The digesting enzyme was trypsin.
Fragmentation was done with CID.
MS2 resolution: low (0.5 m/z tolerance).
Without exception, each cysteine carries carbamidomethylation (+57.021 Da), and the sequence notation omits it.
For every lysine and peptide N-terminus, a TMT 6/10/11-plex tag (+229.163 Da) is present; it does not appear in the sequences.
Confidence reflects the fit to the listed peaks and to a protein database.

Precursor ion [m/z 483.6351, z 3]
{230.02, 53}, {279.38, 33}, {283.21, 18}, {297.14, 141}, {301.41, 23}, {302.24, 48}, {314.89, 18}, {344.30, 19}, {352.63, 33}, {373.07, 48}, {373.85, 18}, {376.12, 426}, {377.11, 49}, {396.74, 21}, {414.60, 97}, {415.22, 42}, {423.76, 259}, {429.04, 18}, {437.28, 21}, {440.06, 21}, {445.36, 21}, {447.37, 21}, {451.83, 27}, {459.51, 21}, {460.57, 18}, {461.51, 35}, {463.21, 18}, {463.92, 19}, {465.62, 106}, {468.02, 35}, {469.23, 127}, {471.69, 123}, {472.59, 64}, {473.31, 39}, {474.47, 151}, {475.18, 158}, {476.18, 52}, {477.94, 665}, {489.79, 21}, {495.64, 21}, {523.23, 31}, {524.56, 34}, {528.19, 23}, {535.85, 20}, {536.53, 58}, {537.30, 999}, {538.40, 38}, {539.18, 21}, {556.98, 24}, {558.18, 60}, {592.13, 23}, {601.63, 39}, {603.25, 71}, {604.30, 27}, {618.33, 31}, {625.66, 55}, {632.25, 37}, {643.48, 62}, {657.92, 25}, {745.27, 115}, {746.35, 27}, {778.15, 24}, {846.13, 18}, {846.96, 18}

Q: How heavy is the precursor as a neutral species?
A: 1447.883 Da. Working: subtract the proton mass 1.00728 from the m/z, then multiply by 3.

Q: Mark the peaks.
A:
376.12	y1
475.18	y2
603.25	y3
352.63	y4(2+)
632.25	b4
745.27	b5
373.07	b5(2+)
423.76	b6(2+)
537.30	b8(2+)
414.60	b6-18(2+)
377.11	y1 iso1
476.18	y2 iso1
604.30	y3 iso1
746.35	b5 iso1

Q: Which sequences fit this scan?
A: LMSALTQVK, 0.95

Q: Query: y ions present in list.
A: y1, y2, y3 and y4.